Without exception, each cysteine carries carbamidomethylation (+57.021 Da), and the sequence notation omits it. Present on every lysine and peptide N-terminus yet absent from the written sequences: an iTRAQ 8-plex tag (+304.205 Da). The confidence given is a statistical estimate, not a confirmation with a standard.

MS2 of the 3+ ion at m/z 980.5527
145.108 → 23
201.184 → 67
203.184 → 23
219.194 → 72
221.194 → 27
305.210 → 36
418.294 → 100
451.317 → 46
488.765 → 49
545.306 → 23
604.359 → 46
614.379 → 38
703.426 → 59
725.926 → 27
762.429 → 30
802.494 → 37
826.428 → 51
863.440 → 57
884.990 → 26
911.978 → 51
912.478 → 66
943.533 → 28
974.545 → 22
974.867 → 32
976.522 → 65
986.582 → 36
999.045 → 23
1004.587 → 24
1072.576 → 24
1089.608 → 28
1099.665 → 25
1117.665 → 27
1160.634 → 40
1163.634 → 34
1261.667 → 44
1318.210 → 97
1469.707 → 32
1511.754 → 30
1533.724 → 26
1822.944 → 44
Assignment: LGEVVTTIPTIGFNVETVEYK, carrying a sodium ion in place of a proton (+21.982 Da) at an undetermined site, fairly high, 90%
Protein: ADP-ribosylation factor (Arf1, B7FR50)
Location: 39-59
Neutral mass: 2938.636 Da
Annotation:
- 451.317: y1+ +K
- 614.379: y2+ +Y
- 943.533: y5+ +TVE
- 1511.754: y10+
- 863.440: y12++ +TI
- 1822.944: y13+ +P
- 911.978: y13++
- 1261.667: y20++
- 418.294: b1+ +L
- 604.359: b3+ +GE
- 703.426: b4+ +V
- 802.494: b5+ +V
- 1004.587: b7+ +TT
- 1117.665: b8+ +I
- 986.582: b7-H2O+
- 1099.665: b8-H2O+
- 974.545: prec-H2O+++
- 974.867: prec-NH3+++
- 305.210: whole tag
- 912.478: y13++ 13C

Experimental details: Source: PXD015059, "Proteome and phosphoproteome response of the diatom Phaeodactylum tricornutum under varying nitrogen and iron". The sample was obtained from Phaeodactylum tricornutum. The enzyme used for digestion was trypsin. Acquisition instrument: LTQ Orbitrap Velos.